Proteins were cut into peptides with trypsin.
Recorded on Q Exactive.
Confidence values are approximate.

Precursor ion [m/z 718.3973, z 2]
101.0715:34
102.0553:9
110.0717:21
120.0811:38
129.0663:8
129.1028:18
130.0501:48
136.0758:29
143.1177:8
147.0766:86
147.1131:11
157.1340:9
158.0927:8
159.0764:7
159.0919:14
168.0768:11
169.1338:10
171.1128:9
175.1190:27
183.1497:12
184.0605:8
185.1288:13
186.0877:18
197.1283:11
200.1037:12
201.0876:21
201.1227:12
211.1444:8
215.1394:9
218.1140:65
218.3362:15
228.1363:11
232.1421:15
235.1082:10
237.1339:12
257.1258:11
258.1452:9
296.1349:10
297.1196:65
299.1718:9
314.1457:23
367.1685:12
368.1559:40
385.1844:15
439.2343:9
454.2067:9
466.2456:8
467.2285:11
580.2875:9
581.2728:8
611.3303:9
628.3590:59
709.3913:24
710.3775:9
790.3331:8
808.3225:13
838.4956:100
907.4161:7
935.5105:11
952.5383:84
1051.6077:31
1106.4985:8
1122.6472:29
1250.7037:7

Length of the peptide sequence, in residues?
Its length is 13 residues.

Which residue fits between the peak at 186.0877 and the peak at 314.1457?
The spacing comes out at 128.0580. That corresponds to glutamine (Q), residue mass 128.0586.

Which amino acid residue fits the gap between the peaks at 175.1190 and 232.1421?
The two peaks differ by 57.0231; this matches glycine (G), residue mass 57.0215.

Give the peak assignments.
mz,ion
101.0715,a1
143.1177,internal-AV-CO
158.0927,a2
159.0919,W immonium
168.0768,b2-H2O
171.1128,internal-AV
175.1190,y1
183.1497,internal-PL-CO
186.0877,b2
200.1037,internal-QA
211.1444,internal-PL
232.1421,y2
257.1258,internal-GQA
296.1349,b3-H2O
297.1196,b3-NH3
299.1718,internal-QAV
314.1457,b3
368.1559,b4-NH3
385.1844,b4
466.2456,b5-H2O
467.2285,b5-NH3
580.2875,b6-H2O
581.2728,b6-NH3
611.3303,y5-NH3
628.3590,y5
709.3913,parent-H2O 2+
838.4956,y7
935.5105,y8-NH3
952.5383,y8
1051.6077,y9
1122.6472,y10
1250.7037,y11

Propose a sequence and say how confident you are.
QGQAVNPLPWLGR [high]